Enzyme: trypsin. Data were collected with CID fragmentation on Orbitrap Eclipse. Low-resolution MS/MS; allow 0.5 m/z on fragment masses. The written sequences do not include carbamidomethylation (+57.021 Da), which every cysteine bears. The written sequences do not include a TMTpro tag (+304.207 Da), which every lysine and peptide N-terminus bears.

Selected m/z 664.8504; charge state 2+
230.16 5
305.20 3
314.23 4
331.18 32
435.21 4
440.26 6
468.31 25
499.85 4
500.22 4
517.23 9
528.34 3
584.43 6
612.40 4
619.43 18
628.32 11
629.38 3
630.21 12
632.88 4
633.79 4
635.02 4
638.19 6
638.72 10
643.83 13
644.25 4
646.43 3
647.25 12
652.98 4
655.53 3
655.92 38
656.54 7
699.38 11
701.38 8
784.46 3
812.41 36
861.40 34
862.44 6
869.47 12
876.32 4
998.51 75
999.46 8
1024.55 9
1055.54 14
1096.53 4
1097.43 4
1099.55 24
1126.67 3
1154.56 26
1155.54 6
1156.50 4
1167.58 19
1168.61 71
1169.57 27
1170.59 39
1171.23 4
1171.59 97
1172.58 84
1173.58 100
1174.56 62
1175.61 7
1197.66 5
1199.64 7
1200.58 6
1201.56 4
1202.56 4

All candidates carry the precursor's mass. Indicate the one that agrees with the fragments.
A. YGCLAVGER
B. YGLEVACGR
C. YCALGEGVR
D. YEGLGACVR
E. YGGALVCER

Answer C: YCALGEGVR. Tally of matched b and y ions: 6 for A, 5 for B, 14 for C, 4 for D and 4 for E.

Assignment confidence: confident, 99%
Identified fragments: 314.23 -> y(3)-NH3 | 331.18 -> y(3) | 440.26 -> a(1) | 468.31 -> b(1) | 500.22 -> y(5)-NH3 | 517.23 -> y(5) | 612.40 -> y(6)-H2O | 628.32 -> b(2) | 629.38 -> b(2) isotope | 630.21 -> y(6) | 655.92 -> precursor-H2O++ | 699.38 -> b(3) | 701.38 -> y(7) | 784.46 -> a(4) | 812.41 -> b(4) | 861.40 -> y(8) | 862.44 -> y(8) isotope | 869.47 -> b(5) | 998.51 -> b(6) | 999.46 -> b(6) isotope | 1055.54 -> b(7) | 1126.67 -> a(8) | 1154.56 -> b(8) | 1155.54 -> b(8) isotope